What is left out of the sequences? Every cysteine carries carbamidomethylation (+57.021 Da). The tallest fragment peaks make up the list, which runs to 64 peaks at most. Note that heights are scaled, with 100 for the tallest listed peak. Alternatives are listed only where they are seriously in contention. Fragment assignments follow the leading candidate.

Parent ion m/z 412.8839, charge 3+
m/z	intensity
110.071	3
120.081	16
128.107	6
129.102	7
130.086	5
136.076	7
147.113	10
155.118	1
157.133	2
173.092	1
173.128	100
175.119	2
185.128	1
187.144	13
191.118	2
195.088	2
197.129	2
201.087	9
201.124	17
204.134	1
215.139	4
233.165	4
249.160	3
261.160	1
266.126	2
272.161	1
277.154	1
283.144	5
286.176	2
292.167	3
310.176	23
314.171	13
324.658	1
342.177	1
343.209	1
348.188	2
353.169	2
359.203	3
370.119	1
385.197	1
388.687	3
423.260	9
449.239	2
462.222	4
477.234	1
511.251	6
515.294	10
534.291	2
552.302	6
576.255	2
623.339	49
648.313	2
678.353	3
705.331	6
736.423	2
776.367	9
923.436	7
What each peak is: y(1) +K = 147.113, y(2) +G = 204.134, y(4) +GS = 348.188, y(5) +Y = 511.251, y(6) +H = 648.313, y(6)++ = 324.658, y(7) +G = 705.331, y(7)++ = 353.169, y(8) +A = 776.367, y(8)++ = 388.687, y(9) +F = 923.436, y(9)++ = 462.222, b(2) +VT = 201.124, y(1)-H2O = 129.102, y(1)-NH3 = 130.086, a(2) = 173.128, int(TI-CO) = 187.144, int(GH) = 195.088, int(TI-H2O) = 197.129, int(TI) = 215.139, int(IF-CO) = 233.165, int(IF) = 261.160, int(AGH) = 266.126, H immonium = 110.071, F immonium = 120.081, Y immonium = 136.076
Rank 1: VTIFAGHYGSGK - almost certain, 99%
PTMs: none
Chemical formula: C57H85N15O16
Theoretical neutral mass: 1235.6299 Da
Intensity explained: 58%
Bond coverage: 9 of 11
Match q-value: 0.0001
Organism: Dehalobacter restrictus
Measured neutral mass: 1235.630 Da
Residues the ladder does not order: V1-T2, G9-S10

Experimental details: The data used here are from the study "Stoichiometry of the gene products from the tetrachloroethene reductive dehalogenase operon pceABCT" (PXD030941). The specimen is from Dehalobacter restrictus. The enzyme used for digestion was trypsin. Peptides were fragmented with HCD and the spectra were recorded on Orbitrap Exploris 480.